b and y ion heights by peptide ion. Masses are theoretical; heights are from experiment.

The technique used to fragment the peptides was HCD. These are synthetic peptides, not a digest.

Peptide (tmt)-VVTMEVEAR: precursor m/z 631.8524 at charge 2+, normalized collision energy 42
175.119	88	y1
246.156	100	y2
329.239	55	b1
375.199	6	y3
428.307	30	b2
474.267	24	y4
529.355	41	b3
603.310	5	y5
660.395	29	b4
734.350	7	y6
789.438	66	b5
835.398	14	y7
888.506	13	b6
934.466	22	y8
1017.549	7	b7

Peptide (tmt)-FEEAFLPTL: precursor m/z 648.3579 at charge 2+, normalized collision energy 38
132.102	3	y1
233.150	28	y2
330.202	56	y3
377.239	8	b1
443.286	3	y4
506.281	11	b2
635.324	36	b3
706.361	98	b4
853.429	100	b5
966.513	26	b6

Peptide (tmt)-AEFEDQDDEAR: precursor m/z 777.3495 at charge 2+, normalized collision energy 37
175.119	67	y1
246.156	100	y2
301.207	40	b1
375.199	96	y3
430.250	62	b2
490.226	76	y4
577.318	34	b3
605.253	7	y5
706.361	52	b4
733.311	80	y6
821.388	96	b5
848.338	24	y7
949.446	14	b6
977.381	12	y8
1064.473	38	b7
1124.449	27	y9
1179.500	53	b8
1253.492	20	y10
1308.543	23	b9
1379.580	16	b10

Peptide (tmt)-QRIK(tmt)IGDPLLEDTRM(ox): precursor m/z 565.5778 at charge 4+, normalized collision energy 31
423.202	8	y3
423.940	100	b7(3+)
456.291	4	b8(3+)
493.985	11	b9(3+)
531.680	7	b10(3+)
538.229	2	y4
574.694	3	b11(3+)
613.036	16	b12(3+)
635.406	6	b7(2+)
667.272	4	y5
740.474	4	b9(2+)
780.356	3	y6
990.492	6	y8

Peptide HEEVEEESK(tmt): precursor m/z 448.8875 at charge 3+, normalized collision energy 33
232.158	14	y2(2+)
267.109	35	b2
376.276	72	y1
396.151	38	b3
463.308	100	y2
495.220	50	b4
592.350	28	y3
624.262	38	b5
721.393	7	y4
753.305	27	b6

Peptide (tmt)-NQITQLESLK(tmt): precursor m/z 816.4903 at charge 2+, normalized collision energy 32
344.213	47	b1
376.276	100	y1
472.272	82	b2
489.360	17	y2
576.392	50	y3
585.356	63	b3
686.403	29	b4
705.434	43	y4
814.462	48	b5
818.518	38	y5
927.546	32	b6
946.577	28	y6
1047.625	70	y7
1056.589	47	b7
1143.621	24	b8
1160.709	27	y8
1256.705	18	b9
1288.767	18	y9

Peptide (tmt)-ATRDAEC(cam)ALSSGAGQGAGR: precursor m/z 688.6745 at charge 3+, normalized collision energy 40
175.119	32	y1
232.140	6	y2
279.682	7	b3(2+)
301.207	20	b1
303.178	5	y3
337.195	32	b4(2+)
360.199	20	y4
372.714	4	b5(2+)
402.255	5	b2
437.235	31	b6(2+)
488.258	5	y5
516.265	2	y12(2+)
517.250	51	b7(2+)
545.279	27	y6
552.769	44	b8(2+)
558.356	2	b3
609.311	31	b9(2+)
616.316	14	y7
652.827	19	b10(2+)
673.338	39	y8
696.343	8	b11(2+)
724.854	30	b12(2+)
744.420	1	b5
760.370	68	y9
788.883	14	b14(2+)
831.884	2	y17(2+)
847.402	100	y10
852.912	5	b15(2+)
873.463	8	b6
881.423	7	b16(2+)
882.408	4	y18(2+)
945.452	12	b18(2+)
960.486	35	y11
1031.523	24	y12
1033.493	10	b7
1104.531	14	b8
1191.553	18	y13
1217.615	5	b9
1304.647	2	b10
1320.596	6	y14
1391.633	12	y15
1506.660	5	y16
1519.737	1	b13
1576.759	2	b14

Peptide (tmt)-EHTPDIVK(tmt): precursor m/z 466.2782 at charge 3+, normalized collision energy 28
238.176	3	y2(2+)
248.639	10	b2(2+)
294.718	1	y3(2+)
299.163	32	b3(2+)
347.690	2	b4(2+)
359.213	5	b1
376.276	74	y1
400.758	100	y5(2+)
405.203	79	b5(2+)
451.281	10	y6(2+)
461.745	39	b6(2+)
475.344	95	y2
496.272	31	b2
511.279	7	b7(2+)
588.428	36	y3
597.319	64	b3
703.455	19	y4
800.508	19	y5
809.399	7	b5
922.483	2	b6

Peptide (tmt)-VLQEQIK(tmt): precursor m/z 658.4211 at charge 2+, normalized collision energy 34
329.239	100	b1
376.276	80	y1
442.323	48	b2
489.360	33	y2
570.381	39	b3
617.418	38	y3
699.424	28	b4
746.461	45	y4
827.482	42	b5
874.520	41	y5
940.567	19	b6
987.604	95	y6